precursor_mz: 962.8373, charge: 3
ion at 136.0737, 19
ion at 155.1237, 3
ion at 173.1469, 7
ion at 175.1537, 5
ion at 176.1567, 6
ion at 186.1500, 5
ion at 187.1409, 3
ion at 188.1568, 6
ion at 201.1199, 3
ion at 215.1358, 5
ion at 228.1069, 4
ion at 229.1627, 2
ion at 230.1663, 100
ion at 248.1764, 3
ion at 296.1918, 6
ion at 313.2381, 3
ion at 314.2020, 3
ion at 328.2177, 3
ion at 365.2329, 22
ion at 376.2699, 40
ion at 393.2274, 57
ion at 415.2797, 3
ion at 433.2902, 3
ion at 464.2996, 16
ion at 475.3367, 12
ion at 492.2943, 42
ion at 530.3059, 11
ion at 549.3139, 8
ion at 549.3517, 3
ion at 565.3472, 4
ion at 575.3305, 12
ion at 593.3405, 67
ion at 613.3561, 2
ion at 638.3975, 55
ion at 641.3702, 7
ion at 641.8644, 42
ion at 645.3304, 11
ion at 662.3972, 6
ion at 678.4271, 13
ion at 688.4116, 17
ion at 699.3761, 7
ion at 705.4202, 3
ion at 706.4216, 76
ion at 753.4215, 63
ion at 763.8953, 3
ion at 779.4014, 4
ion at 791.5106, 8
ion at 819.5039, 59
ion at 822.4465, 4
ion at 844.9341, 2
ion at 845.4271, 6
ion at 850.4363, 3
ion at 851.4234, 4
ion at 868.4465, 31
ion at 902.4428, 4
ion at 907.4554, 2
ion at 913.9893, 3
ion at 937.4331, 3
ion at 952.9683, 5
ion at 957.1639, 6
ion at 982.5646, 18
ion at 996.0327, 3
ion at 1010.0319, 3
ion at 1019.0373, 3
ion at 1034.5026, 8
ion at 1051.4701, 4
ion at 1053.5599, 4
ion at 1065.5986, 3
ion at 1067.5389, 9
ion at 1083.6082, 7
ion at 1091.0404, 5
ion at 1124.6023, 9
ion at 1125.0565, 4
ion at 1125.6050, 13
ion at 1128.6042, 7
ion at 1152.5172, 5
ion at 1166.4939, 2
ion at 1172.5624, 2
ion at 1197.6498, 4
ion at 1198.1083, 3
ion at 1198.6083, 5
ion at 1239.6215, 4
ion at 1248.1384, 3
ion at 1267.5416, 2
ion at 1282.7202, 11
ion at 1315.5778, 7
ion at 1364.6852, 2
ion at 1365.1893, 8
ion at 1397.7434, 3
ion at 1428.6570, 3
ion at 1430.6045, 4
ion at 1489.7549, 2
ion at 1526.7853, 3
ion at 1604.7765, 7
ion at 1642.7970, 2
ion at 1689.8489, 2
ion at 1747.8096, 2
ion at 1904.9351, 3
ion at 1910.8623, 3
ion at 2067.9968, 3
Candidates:
- (+229.16)-YVTLIYTNYEN(+0.98)GK(+229.16)N(+0.98)DYVK(+229.16)	99%
Formula: C125[13C]12H207N24[15N]3O40
Mass error: -14.1 ppm
Matched intensity: 83%
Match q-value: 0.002
Protein: Glutathione S-transferase P 1 (Gstp1, P19157)
Neutral mass: 2885.490 Da
Order not shown by the fragments: none
Peak identities: 376.2699 is y1, 475.3367 is y2, 638.3975 is y3, 753.4215 is y4, 868.4465 is y5, 613.3561 is y6++, 1282.7202 is y7, 641.8644 is y7++, 1397.7434 is y8, 699.3761 is y8++, 1526.7853 is y9, 763.8953 is y9++, 1689.8489 is y10, 845.4271 is y10++, 902.4428 is y11++, 1904.9351 is y12, 952.9683 is y12++, 2067.9968 is y13, 1034.5026 is y13++, 1091.0404 is y14++, 1198.1083 is y16++, 393.2274 is b1, 492.2943 is b2, 593.3405 is b3, 706.4216 is b4, 819.5039 is b5, 982.5646 is b6, 1083.6082 is b7, 1197.6498 is b8, 1489.7549 is b10, 1604.7765 is b11, 1010.0319 is b13++, 1067.5389 is b14++, 1125.0565 is b15++, 850.4363 is y5-H2O, 851.4234 is y5-NH3, 575.3305 is b3-H2O, 688.4116 is b4-H2O, 1065.5986 is b7-H2O, 365.2329 is a1, 464.2996 is a2, 565.3472 is a3, 678.4271 is a4, 791.5106 is a5, 957.1639 is precursor-NH3+++, 187.1409 is int(TL-CO), 201.1199 is int(VT), 215.1358 is int(TL), 296.1918 is int(VTL-H2O), 314.2020 is int(VTL), 328.2177 is int(TLI), 415.2797 is int(GK(+229.16)), 530.3059 is int(N(+0.98)GK(+229.16)), 645.3304 is int(N(+0.98)GK(+229.16)N(+0.98)), 136.0737 is Y immonium, 230.1663 is tag ion, 1198.6083 is y16++ M+1

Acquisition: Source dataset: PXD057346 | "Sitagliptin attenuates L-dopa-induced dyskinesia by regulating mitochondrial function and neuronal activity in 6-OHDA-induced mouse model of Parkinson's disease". Source organism: Mus musculus. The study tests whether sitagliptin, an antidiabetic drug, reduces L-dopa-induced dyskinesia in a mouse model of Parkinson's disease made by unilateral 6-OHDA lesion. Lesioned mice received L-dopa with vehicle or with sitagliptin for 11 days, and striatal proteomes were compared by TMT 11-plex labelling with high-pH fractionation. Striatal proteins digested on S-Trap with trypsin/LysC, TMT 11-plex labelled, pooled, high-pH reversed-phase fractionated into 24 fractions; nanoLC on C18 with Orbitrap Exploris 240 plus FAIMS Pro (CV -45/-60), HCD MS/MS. Conditions of this sample: run type: fraction series; material: striatum; mixed conditions: vehicle + L-dopa and sitagliptin + L-dopa; fraction: fraction 05. The peptides result from digestion with trypsin. Instrument and fragmentation method: Orbitrap Exploris 240, HCD.